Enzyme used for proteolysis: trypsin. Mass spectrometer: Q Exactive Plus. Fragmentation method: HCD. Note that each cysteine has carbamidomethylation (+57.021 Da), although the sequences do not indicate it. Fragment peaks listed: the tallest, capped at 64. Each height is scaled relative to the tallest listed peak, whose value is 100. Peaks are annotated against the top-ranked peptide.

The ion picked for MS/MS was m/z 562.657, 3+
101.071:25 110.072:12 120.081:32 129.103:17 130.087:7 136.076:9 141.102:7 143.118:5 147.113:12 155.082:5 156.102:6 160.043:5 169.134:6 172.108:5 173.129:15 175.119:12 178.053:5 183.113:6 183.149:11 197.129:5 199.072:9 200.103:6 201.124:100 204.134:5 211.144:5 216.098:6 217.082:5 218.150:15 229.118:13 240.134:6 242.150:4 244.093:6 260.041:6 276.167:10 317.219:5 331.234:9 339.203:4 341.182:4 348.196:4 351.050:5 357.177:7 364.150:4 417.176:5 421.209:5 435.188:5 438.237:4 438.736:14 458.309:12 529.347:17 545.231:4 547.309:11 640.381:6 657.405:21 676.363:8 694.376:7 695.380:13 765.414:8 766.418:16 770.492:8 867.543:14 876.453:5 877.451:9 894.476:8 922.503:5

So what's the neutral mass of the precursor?
The expression (m/z − 1.00728) × 3 evaluates to 1684.949 Da.

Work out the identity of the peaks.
[(101.07, "imm Q"), (136.08, "imm Y"), (175.12, "y1"), (240.13, "b2-H2O"), (421.21, "b3"), (458.31, "y4"), (529.35, "y5"), (640.38, "y6-NH3"), (657.41, "y6"), (770.49, "y7"), (867.54, "y8")]

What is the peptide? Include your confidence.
{"EKYPVTTPLQAGLLR": 0.99}